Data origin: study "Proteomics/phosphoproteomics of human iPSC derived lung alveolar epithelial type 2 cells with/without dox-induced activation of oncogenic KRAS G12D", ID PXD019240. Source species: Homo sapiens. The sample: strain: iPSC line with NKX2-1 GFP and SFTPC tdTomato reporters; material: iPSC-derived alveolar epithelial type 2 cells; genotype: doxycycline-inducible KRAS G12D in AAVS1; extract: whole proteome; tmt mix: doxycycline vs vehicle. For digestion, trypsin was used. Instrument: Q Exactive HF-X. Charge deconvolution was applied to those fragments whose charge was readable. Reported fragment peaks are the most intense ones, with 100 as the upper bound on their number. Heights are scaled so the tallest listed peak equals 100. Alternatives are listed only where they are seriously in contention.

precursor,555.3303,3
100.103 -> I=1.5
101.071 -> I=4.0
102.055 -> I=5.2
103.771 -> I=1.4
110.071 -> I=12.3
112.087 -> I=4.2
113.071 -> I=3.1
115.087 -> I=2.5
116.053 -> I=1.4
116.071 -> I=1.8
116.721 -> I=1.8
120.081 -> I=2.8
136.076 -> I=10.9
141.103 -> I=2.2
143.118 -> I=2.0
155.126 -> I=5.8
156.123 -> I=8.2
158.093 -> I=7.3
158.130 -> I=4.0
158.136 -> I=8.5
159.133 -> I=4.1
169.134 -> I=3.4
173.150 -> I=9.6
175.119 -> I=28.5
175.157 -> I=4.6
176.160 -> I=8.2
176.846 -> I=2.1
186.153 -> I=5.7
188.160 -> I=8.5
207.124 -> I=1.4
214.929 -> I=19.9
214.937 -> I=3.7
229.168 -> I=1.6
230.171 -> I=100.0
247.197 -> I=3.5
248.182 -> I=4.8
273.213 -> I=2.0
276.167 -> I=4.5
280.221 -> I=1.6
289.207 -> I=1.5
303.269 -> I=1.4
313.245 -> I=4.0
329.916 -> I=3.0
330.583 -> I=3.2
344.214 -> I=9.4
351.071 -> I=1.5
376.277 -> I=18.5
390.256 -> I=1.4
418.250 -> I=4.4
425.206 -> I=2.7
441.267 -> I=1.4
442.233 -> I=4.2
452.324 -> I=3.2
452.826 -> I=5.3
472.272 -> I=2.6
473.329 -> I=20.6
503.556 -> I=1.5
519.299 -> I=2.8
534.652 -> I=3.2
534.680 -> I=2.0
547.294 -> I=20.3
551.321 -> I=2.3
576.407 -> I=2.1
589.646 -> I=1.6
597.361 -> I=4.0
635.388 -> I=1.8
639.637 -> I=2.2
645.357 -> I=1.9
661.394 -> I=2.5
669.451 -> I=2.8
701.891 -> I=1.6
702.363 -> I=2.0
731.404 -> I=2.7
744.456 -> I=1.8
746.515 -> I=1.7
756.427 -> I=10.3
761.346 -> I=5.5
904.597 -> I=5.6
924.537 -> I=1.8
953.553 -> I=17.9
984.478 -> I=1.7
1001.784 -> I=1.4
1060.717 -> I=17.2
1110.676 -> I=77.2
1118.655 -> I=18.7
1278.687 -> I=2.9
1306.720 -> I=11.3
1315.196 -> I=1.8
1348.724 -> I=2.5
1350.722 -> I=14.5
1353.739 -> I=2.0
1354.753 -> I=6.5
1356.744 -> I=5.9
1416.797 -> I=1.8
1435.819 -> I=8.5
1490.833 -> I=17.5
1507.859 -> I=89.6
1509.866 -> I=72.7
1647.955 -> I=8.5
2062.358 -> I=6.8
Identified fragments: {"y1": 376.277, "y4(2+)": 452.324, "b1": 344.214, "b2": 472.272, "b4": 761.346, "imm(Q)": 101.071, "imm(E)": 102.055, "intact tag": 230.171}
Peptide call: (tmt)-NQC(cam)EGIK(tmt)K(tmt)
Certainty: fairly high, 90%
Elemental formula: C63[13C]12H129N16[15N]3O20S
Calculated mass: 1662.9696 Da
Mass error: -0.3 ppm
Intensity explained: 17%
Cleavages seen: 4 of 7
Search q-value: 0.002
Protein: Exportin-1 (XPO1, O14980)
Protein's organism: Homo sapiens
Residues whose order the peaks leave open: C3-E4, G5-K7